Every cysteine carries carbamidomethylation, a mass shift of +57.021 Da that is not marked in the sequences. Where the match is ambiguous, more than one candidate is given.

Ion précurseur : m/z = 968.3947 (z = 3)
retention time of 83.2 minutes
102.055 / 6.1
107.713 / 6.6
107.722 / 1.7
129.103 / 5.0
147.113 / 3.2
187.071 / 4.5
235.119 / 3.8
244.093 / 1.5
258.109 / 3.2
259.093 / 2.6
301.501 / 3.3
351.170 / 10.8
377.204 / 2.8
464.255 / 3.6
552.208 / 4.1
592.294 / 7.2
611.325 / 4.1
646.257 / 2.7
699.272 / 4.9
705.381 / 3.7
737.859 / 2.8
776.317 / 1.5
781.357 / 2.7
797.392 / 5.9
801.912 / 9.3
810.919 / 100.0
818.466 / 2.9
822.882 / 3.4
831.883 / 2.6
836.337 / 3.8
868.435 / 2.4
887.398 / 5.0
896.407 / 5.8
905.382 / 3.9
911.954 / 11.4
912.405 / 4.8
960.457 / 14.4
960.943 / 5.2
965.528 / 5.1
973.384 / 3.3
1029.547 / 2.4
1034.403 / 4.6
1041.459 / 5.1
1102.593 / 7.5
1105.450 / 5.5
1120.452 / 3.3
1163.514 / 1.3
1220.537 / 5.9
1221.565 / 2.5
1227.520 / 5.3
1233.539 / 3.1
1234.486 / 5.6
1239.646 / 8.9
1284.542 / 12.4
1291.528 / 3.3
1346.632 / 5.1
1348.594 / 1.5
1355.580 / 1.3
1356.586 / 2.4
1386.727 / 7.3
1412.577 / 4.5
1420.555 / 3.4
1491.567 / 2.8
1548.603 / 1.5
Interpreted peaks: 147.113: y1 | 351.170: y3 | 464.255: y4 | 611.325: y5 | 797.392: y7 | 912.405: y8 | 1041.459: y9 | 1227.520: y11 | 1284.542: y12 | 1355.580: y13 | 776.317: b6 | 1034.403: b8 | 1105.450: b9 | 1234.486: b10 | 646.257: b11²⁺ | 1420.555: b12 | 1491.567: b13 | 1548.603: b14 | 129.103: y1-H2O | 1120.452: y22-NH3²⁺ | 244.093: int GGE | 258.109: int AEG | 102.055: Imm-E
Match: MKEEEEEEAEGEAGAGGEEDGEFLGM(ox)K - 99%
PTMs: oxidation on M26 | Molecular formula: C117H179N29O53S2 | Monoisotopic mass: 2902.1644 Da | Precursor error: -0.7 ppm | Bond coverage: 17 of 26 | Protein match: Protein YIPF3 (YIPF3, Q5F384) | Location: 52-78 | Measured neutral mass: 2902.162 Da | Order not fixed by the main ion series: M1-E6, G17-E18, G21-E22, G25-M26

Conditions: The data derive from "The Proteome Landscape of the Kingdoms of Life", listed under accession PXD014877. Sample conditions: organism: Gallus gallus; fraction: high-pH fraction 7. Peptides were generated by digestion with trypsin. MS2 spectra: HCD, acquired on Q Exactive.